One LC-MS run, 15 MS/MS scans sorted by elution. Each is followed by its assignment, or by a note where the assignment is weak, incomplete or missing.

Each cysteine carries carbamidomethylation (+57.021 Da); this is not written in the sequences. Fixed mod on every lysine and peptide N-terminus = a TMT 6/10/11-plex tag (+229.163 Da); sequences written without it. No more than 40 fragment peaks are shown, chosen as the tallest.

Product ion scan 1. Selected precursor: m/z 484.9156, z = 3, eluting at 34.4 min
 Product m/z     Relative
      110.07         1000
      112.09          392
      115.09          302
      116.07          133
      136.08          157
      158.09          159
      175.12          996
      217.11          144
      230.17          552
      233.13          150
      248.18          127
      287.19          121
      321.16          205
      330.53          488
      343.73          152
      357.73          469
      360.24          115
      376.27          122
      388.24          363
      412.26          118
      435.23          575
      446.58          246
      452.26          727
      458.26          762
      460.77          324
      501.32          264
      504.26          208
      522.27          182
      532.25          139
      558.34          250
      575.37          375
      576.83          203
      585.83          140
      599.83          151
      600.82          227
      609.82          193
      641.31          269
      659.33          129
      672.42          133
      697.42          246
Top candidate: GTLGRHS(+79.97)PYR
Chance of being right: 0.99
Chemical formula: C57[13C]4H99N19[15N]O19P
Matched intensity: 60%
Bond coverage: 7 of 9
Stretches of unproven order: H6-S7, P8-Y9
What each peak is: 110.07 Imm-H, 175.12 y1, 452.26 prec-H3PO4+++, 435.23 y3, 230.17 cleaved tag, 357.73 b5++, 112.09 Imm-R-NH3, 388.24 b2, 460.77 b7-H3PO4++, 641.31 y5-H3PO4, 501.32 b3, 558.34 b4, 697.42 b5-NH3, 504.26 y4-H3PO4, 158.09 y1-NH3, 136.08 Imm-Y, 287.19 b1, 360.24 a2

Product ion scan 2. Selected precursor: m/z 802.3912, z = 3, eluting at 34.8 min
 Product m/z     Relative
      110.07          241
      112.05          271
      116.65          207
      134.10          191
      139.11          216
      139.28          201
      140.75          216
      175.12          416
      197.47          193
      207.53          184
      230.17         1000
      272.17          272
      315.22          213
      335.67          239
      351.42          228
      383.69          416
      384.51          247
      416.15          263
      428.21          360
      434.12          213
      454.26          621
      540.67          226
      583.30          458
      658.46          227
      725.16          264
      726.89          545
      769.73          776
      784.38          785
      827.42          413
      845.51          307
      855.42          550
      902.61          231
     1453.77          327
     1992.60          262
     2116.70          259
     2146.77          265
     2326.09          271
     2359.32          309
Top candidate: SHESNAPGS(+79.97)AGGQASEKPR
Chance of being right: 0.85
Also possible: SHESNAPGSAGGQAS(+79.97)EKPR, 0.10
The site of the modification is ambiguous.
Chemical formula: C90[13C]8H160N29[15N]2O37P
Matched intensity: 59%
Bond coverage: 9 of 18
Stretches of unproven order: S1-H2, P7-A14, S15-E16
What each peak is, assuming the first: 230.17 cleaved tag, 784.38 b5, 769.73 prec-H3PO4+++, 454.26 b2, 855.42 b6, 726.89 y13-H3PO4++, 583.30 b3, 383.69 b5-H2O++, 175.12 y1, 827.42 a6, 428.21 b6++, 845.51 y5, 272.17 y2, 110.07 Imm-H, 335.67 b4++, 315.22 y3++

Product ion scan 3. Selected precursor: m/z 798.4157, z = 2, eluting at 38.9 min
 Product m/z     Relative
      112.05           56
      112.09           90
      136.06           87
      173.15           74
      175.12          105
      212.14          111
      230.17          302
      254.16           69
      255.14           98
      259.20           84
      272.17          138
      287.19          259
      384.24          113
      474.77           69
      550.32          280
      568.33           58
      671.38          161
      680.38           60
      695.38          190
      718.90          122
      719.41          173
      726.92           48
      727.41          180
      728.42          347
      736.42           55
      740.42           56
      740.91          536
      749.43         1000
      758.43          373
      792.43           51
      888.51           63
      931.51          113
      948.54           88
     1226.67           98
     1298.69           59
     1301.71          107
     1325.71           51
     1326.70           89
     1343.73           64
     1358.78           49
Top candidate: GPPS(+79.97)PRPAGPTPR
Chance of being right: 0.99
Chemical formula: C64[13C]4H112N20[15N]O21P
Matched intensity: 51%
Bond coverage: 6 of 12
Stretches of unproven order: P3-S4, P5-R6, P7-T11
What each peak is: 749.43 prec-H3PO4++, 230.17 cleaved tag, 550.32 b4-H3PO4, 287.19 b1, 695.38 y7, 272.17 y2, 384.24 b2, 931.51 y9-NH3, 175.12 y1, 1226.67 b11-H3PO4, 255.14 y2-NH3, 112.09 Imm-R-NH3, 948.54 y9, 259.20 a1, 254.16 y2-H2O, 474.77 y9++

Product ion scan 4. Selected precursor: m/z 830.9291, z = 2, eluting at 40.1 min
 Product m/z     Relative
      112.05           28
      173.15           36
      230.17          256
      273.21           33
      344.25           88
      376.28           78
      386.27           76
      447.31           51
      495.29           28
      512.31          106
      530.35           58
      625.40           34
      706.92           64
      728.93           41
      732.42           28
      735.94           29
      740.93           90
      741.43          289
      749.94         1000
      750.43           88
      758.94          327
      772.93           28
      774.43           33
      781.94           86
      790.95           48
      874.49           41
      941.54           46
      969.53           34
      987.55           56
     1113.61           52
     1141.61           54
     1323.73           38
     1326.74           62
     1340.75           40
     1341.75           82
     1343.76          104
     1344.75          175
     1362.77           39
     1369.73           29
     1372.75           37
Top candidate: RGS(+79.97)LSQEM(+15.99)AK
Chance of being right: 0.70
Also possible: RGSLS(+79.97)QEM(+15.99)AK, 0.20
The site of the modification is ambiguous.
What each peak is, assuming the first: 230.17 cleaved tag, 512.31 b3-H3PO4, 781.94 prec-H3PO4++, 376.28 y1, 386.27 b1, 530.35 y3-CH4SO, 447.31 y2, 874.49 y6-CH4SO, 969.53 b7-H3PO4, 625.40 b4-H3PO4

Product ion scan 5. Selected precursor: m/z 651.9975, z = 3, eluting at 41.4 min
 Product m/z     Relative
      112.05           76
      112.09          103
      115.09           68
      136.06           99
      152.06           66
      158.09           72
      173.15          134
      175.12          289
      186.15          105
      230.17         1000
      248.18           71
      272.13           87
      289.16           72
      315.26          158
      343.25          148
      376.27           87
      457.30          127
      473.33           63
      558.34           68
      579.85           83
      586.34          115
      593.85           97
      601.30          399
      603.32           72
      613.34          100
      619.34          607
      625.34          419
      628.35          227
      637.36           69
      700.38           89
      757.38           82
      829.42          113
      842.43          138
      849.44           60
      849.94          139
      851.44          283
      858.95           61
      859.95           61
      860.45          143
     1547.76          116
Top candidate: INENEKS(+79.97)PSQNR
Chance of being right: 0.99
Chemical formula: C72[13C]8H135N22[15N]2O30P
Matched intensity: 61%
Bond coverage: 9 of 11
Stretches of unproven order: P8-Q10
What each peak is: 230.17 cleaved tag, 619.34 prec-H3PO4+++, 601.30 y5, 175.12 y1, 628.35 b7-H3PO4++, 315.26 a1, 343.25 b1, 457.30 b2, 586.34 b3, 829.42 b5, 112.09 Imm-R-NH3, 593.85 b6++, 700.38 b4, 272.13 y2-NH3, 757.38 y11-H3PO4++, 158.09 y1-NH3, 289.16 y2, 558.34 a3

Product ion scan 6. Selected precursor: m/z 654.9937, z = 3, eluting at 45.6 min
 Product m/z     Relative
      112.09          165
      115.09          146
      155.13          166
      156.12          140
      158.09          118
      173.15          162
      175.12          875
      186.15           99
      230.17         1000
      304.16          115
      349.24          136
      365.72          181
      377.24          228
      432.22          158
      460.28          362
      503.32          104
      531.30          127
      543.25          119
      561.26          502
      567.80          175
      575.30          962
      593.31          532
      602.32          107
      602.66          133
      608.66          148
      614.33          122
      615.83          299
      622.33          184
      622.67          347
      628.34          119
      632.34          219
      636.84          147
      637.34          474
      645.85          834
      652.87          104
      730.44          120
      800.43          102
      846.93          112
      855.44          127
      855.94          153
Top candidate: FT(+79.97)DTRKDEQER
Chance of being right: 0.75
Also possible: FTDT(+79.97)RKDEQER, 0.20
The site of the modification is ambiguous.
What each peak is, assuming the first: 230.17 cleaved tag, 575.30 b3-H3PO4, 175.12 y1, 645.85 y8++, 561.26 y4, 637.34 y8-NH3++, 460.28 b2-H3PO4, 622.67 prec-H3PO4+++ M+1, 377.24 b1, 622.33 prec-H3PO4+++, 112.09 Imm-R-NH3, 432.22 y3, 636.84 y8-H2O++, 349.24 a1, 730.44 internal DTRK, 543.25 y4-H2O, 158.09 y1-NH3, 304.16 y2, 652.87 b7-H3PO4++

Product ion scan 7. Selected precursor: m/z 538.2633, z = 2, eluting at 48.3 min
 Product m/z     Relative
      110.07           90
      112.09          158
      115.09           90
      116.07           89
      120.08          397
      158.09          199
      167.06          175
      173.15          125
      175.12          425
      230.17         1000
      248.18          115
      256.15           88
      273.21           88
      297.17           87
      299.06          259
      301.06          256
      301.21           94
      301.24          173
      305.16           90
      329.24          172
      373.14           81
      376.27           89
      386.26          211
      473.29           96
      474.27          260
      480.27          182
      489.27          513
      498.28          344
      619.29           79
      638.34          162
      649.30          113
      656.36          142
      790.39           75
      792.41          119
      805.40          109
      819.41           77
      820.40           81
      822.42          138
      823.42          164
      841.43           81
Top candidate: VGSS(+79.97)NFR
Chance of being right: 0.85
Chemical formula: C40[13C]4H72N12[15N]O16P
Matched intensity: 51%
Bond coverage: 4 of 6
Stretches of unproven order: S4-F6
What each peak is: 230.17 cleaved tag, 489.27 prec-H3PO4++, 175.12 y1, 120.08 Imm-F, 386.26 b2, 158.09 y1-NH3, 301.24 a1, 329.24 b1, 112.09 Imm-R-NH3, 656.36 b5-H3PO4, 649.30 y6-H3PO4, 473.29 b3, 305.16 y2-NH3

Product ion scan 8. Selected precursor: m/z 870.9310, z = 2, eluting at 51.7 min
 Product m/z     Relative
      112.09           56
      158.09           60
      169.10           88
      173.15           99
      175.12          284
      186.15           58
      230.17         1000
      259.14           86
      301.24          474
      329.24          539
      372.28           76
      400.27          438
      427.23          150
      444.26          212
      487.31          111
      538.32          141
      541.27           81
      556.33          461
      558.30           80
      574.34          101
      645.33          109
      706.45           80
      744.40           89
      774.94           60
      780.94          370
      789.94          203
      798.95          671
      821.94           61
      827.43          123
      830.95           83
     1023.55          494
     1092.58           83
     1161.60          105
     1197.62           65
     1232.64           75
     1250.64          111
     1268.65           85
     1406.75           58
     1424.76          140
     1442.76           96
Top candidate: VASS(+79.97)PVM(+15.99)VSNPATR
Chance of being right: 0.98
Chemical formula: C67[13C]4H123N19[15N]O26PS
Matched intensity: 65%
Bond coverage: 8 of 13
Stretches of unproven order: S4-M7, P11-T13
What each peak is: 230.17 cleaved tag, 329.24 b1, 1023.55 y10-CH4SO, 301.24 a1, 556.33 b4-H3PO4, 400.27 b2, 175.12 y1, 444.26 y4, 427.23 y4-NH3, 827.43 y8-CH4SO, 487.31 b3, 645.33 y6, 744.40 y7, 169.10 internal PA, 259.14 y2-NH3, 541.27 y5-NH3, 558.30 y5, 372.28 a2, 821.94 prec-H3PO4++, 158.09 y1-NH3, 112.09 Imm-R-NH3

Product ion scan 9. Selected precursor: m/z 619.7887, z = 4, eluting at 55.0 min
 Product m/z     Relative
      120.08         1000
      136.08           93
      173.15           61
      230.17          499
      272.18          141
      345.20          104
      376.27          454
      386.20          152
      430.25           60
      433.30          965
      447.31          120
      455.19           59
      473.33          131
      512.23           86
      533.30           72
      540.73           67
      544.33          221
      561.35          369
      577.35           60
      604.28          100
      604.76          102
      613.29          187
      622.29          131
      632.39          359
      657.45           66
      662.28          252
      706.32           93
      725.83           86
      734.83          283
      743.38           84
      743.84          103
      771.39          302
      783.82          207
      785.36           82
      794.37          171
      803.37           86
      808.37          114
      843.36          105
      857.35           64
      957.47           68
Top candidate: DGGRSS(+79.97)PGGQDEGGFMAQGK
Chance of being right: 0.80
Also possible: DGGRS(+79.97)SPGGQDEGGFMAQGK, 0.20
The site of the modification is ambiguous.
What each peak is, assuming the first: 120.08 Imm-F, 433.30 y2, 230.17 cleaved tag, 376.27 y1, 561.35 y3, 632.39 y4, 771.39 b6-H3PO4, 734.83 b14-H3PO4++, 662.28 b11++, 544.33 y3-NH3, 783.82 b14++, 613.29 b11-H3PO4++, 386.20 b6-H3PO4++, 808.37 b15-H3PO4++, 345.20 b1, 604.76 b10++, 706.32 b13-H3PO4++, 512.23 b8++, 540.73 b9++, 857.35 b15++, 455.19 internal PGGQD

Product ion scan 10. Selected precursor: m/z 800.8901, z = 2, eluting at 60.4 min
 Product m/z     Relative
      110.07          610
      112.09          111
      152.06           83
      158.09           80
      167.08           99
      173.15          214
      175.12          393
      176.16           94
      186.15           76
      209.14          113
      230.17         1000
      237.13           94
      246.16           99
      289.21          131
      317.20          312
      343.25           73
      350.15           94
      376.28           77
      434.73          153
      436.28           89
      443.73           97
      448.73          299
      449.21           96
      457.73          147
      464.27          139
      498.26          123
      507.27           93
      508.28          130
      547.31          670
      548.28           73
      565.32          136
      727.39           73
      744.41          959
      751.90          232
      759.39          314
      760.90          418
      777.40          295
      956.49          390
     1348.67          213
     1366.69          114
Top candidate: SFT(+79.97)PDHVVYAR
Chance of being right: 0.99
Chemical formula: C67[13C]4H107N17[15N]O22P
Matched intensity: 74%
Bond coverage: 7 of 10
Stretches of unproven order: P4-D5, H6-V7, V8-Y9
What each peak is: 230.17 cleaved tag, 744.41 y6, 547.31 b3-H3PO4, 110.07 Imm-H, 175.12 y1, 956.49 y8, 759.39 b5-H3PO4, 317.20 b1, 448.73 b6-H3PO4++, 751.90 prec-H3PO4++, 464.27 b2, 289.21 a1, 508.28 y4, 498.26 b7-H3PO4++, 209.14 internal HV-CO, 112.09 Imm-R-NH3, 246.16 y2, 449.21 internal PDHV, 237.13 internal HV, 350.15 internal PDH, 436.28 a2, 158.09 y1-NH3, 548.28 internal PDHVV, 727.39 y6-NH3

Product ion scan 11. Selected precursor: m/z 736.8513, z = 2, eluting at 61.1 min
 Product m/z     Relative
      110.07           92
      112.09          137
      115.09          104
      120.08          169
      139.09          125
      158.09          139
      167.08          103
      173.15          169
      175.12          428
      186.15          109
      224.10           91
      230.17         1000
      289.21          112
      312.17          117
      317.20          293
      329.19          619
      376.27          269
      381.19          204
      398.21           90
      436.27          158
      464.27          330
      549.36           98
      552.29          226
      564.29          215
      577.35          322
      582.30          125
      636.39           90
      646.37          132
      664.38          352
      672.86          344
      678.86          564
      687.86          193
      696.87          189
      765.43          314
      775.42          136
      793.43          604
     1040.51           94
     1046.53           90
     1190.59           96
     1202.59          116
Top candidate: SFLSEPSS(+79.97)PGR
Chance of being right: 0.95
Chemical formula: C58[13C]4H99N15[15N]O23P
Matched intensity: 66%
Bond coverage: 7 of 10
Stretches of unproven order: P6-S8, P9-G10
What each peak is: 230.17 cleaved tag, 329.19 y3, 793.43 b5, 175.12 y1, 664.38 b4, 464.27 b2, 577.35 b3, 765.43 a5, 317.20 b1, 687.86 prec-H3PO4++, 120.08 Imm-F, 436.27 a2, 158.09 y1-NH3, 112.09 Imm-R-NH3, 775.42 b5-H2O, 646.37 b4-H2O, 582.30 y6-H3PO4, 312.17 y3-NH3, 289.21 a1, 549.36 a3, 636.39 a4, 398.21 y4-H3PO4, 1046.53 b8-H3PO4

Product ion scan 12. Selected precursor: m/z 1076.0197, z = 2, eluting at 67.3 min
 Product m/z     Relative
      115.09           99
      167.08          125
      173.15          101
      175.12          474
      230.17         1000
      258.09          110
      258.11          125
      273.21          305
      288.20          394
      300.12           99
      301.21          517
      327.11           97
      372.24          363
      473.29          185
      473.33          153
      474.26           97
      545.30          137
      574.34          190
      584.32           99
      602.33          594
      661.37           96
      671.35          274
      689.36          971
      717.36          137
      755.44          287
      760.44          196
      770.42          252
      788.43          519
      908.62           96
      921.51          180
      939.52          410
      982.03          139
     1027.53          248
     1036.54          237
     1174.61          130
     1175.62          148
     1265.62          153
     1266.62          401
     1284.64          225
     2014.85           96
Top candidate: AATESVPCS(+79.97)PSPLAGEIR
Chance of being right: 0.95
Chemical formula: C85[13C]4H149N23[15N]O33PS
Matched intensity: 76%
Bond coverage: 12 of 17
Stretches of unproven order: P7-S9, P10-S11, P12-L13, G15-E16
What each peak is: 230.17 cleaved tag, 689.36 b5, 602.33 b4, 788.43 b6, 301.21 b1, 175.12 y1, 939.52 y9, 288.20 y2, 372.24 b2, 273.21 a1, 755.44 y7, 671.35 b5-H2O, 770.42 b6-H2O, 760.44 a6, 574.34 a4, 473.29 b3, 921.51 y9-H2O, 1265.62 y12-H3PO4, 545.30 y5, 258.11 internal AGE, 258.09 internal PC, 584.32 b4-H2O, 474.26 y4, 661.37 a5

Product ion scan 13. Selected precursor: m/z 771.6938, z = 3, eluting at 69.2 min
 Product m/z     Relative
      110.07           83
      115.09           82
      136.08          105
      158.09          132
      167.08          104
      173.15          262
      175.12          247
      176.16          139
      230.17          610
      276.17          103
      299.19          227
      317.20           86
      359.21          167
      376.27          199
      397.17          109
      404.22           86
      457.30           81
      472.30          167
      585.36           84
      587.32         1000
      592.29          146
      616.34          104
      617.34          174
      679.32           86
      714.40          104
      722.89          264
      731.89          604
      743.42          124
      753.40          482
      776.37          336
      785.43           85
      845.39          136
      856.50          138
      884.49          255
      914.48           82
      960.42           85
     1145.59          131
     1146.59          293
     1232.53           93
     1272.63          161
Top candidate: ELDPSLVSANDS(+79.97)PSGMQTR
Chance of being right: 0.98
Chemical formula: C89[13C]4H155N25[15N]O38PS
Matched intensity: 54%
Bond coverage: 10 of 18
Stretches of unproven order: P4-L6, V7-S12, G15-M16
What each peak is: 587.32 b3, 230.17 cleaved tag, 753.40 b5-H2O, 776.37 y7, 884.49 b6, 175.12 y1, 359.21 b1, 472.30 b2, 592.29 y5, 856.50 a6, 845.39 y8-H3PO4, 158.09 y1-NH3, 276.17 y2, 1232.53 y12-H3PO4, 679.32 y6, 404.22 y3, 960.42 y9-H3PO4

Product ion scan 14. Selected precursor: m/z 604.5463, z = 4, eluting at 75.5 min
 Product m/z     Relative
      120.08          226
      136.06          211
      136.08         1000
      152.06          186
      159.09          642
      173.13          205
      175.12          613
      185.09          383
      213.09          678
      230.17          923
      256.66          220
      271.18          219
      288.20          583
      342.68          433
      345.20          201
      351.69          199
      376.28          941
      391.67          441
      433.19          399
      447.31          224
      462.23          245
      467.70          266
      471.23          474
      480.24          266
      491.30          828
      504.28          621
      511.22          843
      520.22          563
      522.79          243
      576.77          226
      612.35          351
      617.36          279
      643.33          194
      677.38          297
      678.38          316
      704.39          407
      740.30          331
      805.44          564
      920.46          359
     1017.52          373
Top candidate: RGS(+79.97)GDTSSLIDPDTSLSELR
Chance of being right: 0.95
Chemical formula: C93[13C]4H165N27[15N]O41P
Matched intensity: 44%
Bond coverage: 9 of 19
Stretches of unproven order: R1-D5, T6-D11, S17-E18
What each peak is: 230.17 cleaved tag, 504.28 y4, 175.12 y1, 288.20 y2, 805.44 y7, 520.22 b8-H2O++, 391.67 b5++, 342.68 b5-H3PO4++, 704.39 y6, 433.19 b6-H2O++, 1017.52 y9, 920.46 y8, 617.36 y5, 480.24 b8-H3PO4++, 576.77 b9-H2O++, 256.66 b3-H3PO4++, 271.18 y2-NH3

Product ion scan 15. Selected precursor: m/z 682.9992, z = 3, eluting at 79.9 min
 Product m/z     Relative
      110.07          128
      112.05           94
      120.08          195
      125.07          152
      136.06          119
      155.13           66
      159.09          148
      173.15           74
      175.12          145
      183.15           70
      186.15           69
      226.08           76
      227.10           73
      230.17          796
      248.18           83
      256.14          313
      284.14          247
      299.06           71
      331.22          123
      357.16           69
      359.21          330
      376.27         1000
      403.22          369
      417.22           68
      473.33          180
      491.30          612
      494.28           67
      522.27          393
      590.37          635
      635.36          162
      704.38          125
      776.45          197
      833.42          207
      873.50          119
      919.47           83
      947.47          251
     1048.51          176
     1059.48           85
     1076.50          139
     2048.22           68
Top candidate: EYLS(+79.97)ENEPWVDK
Chance of being right: 0.99
Chemical formula: C84[13C]8H138N17[15N]2O31P
Matched intensity: 71%
Bond coverage: 8 of 11
Stretches of unproven order: S4-E7
What each peak is: 376.27 y1, 230.17 cleaved tag, 590.37 y3, 491.30 y2, 522.27 b2, 359.21 b1, 256.14 internal PW-CO, 947.47 b6-H3PO4, 284.14 internal PW, 833.42 b5-H3PO4, 776.45 y4, 635.36 b3, 159.09 Imm-W, 1076.50 b7-H3PO4, 704.38 b4-H3PO4, 331.22 a1, 873.50 y5, 227.10 internal EP, 494.28 a2

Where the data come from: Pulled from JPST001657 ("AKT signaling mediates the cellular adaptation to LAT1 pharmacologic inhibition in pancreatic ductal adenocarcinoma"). organism=Homo sapiens. Proteolysis: trypsin. Acquired on Q Exactive.